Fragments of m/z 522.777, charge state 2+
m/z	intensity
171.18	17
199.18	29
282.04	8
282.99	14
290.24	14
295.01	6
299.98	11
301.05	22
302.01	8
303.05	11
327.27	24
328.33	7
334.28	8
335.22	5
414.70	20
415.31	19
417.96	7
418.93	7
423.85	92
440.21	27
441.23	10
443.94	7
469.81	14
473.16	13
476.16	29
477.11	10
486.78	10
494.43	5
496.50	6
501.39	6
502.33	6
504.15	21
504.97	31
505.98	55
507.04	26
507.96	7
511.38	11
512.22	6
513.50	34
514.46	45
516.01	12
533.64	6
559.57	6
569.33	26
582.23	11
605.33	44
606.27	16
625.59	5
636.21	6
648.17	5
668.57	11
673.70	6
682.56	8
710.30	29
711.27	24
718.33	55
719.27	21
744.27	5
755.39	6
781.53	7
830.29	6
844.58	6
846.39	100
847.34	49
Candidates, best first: {"VVQLEWDR": 0.99}
Elemental formula: C47H73N13O14 | Theoretical neutral mass: 1043.5400 Da | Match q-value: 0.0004 | Protein match: PsbP C-terminal domain-containing protein (KP509_27G030500, A0A8T2RHN6) | Position in protein: 214-221 | Organism: Ceratopteris richardii | Neutral mass: 1043.539 Da
Fragment ions: a2 = 171.18, b2 = 199.18, y2 = 290.24, y4++ = 303.05, b3 = 327.27, y6++ = 423.85, b4 = 440.21, b4 isotope = 441.23, y7++ = 473.16, y3 = 476.16, y3 isotope = 477.11, precursor-H2O++ = 513.50, b5 = 569.33, y4 = 605.33, y4 isotope = 606.27, y5 = 718.33, y5 isotope = 719.27, b6 = 755.39, y6 = 846.39, y6 isotope = 847.34

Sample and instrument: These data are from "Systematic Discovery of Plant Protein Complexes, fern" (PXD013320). Species: Ceratopteris richardii. Peptides were produced with trypsin as the protease. The mass spectrometer used for acquisition was Orbitrap Fusion. MS2 resolution: low (0.5 m/z tolerance).